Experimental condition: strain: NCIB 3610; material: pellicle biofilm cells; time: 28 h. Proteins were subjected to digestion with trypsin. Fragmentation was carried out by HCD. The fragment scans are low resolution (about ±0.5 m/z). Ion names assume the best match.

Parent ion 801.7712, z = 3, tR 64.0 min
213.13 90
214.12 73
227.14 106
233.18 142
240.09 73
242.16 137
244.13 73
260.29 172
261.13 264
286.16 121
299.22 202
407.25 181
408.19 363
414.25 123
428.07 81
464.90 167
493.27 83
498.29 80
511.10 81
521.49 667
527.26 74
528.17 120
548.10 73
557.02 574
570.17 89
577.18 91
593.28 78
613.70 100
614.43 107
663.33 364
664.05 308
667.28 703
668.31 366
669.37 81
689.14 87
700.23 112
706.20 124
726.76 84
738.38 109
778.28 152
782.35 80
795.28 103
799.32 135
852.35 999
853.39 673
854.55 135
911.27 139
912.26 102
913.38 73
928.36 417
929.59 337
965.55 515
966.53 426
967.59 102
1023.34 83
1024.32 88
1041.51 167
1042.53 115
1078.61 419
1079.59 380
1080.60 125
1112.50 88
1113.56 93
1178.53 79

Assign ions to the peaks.
- 242.16: y2-H2O
- 260.29: y2
- 286.16: b3
- 407.25: y3
- 414.25: b4
- 464.90: b9^2
- 521.49: b10^2
- 528.17: b5
- 557.02: b11^2
- 570.17: y4
- 613.70: b12^2
- 663.33: b13^2
- 667.28: y5
- 668.31: y5 iso1
- 700.23: b7
- 738.38: y13^2
- 782.35: b8-NH3
- 795.28: y6
- 799.32: b8
- 852.35: y7
- 853.39: y7 iso1
- 928.36: b9
- 965.55: y8
- 1041.51: b10
- 1042.53: b10 iso1
- 1078.61: y9
- 1112.50: b11

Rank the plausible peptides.
TALQNGDVELANVLLGQPYFIK
Estimated probability: 0.99

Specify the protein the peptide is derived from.
Bifunctional riboflavin kinase/FMN adenylyltransferase (ribC, P54575), residues 172 to 193.

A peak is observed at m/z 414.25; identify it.
The m/z 414.25 peak is b4, meaning the first 4 residues (TALQ), charge 1+.